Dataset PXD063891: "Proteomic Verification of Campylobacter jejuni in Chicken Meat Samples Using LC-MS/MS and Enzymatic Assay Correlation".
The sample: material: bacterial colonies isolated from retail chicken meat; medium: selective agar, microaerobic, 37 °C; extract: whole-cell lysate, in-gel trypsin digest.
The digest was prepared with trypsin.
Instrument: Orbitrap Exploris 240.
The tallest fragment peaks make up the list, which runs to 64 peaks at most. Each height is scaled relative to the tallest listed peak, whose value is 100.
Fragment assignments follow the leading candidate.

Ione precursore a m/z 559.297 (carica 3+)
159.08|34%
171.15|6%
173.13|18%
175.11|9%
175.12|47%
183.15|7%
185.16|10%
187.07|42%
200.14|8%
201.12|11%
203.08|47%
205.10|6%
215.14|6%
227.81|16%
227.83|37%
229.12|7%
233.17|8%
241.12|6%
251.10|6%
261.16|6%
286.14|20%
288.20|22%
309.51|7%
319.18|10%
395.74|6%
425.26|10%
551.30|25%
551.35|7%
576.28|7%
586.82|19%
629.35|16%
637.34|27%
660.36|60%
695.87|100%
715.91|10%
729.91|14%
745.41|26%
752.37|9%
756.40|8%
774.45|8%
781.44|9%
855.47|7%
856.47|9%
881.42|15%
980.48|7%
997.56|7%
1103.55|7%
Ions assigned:
159.08  a(2)
175.12  y(1)
187.07  b(2)
286.14  b(3)
288.20  y(2)
551.30  y(9)++
586.82  y(10)++
660.36  y(11)++
695.87  y(12)++
745.41  y(13)++
756.40  y(6)-NH3
855.47  y(7)-NH3
Rank 1: DAVAFATQVAERELR, probability 0.99
Modified residues: none
Elemental formula: C72H118N22O24
Matched intensity: 51%
Bonds covered: 7 of 14
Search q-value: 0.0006
Stretches of unproven order: D1-A2, T7-E13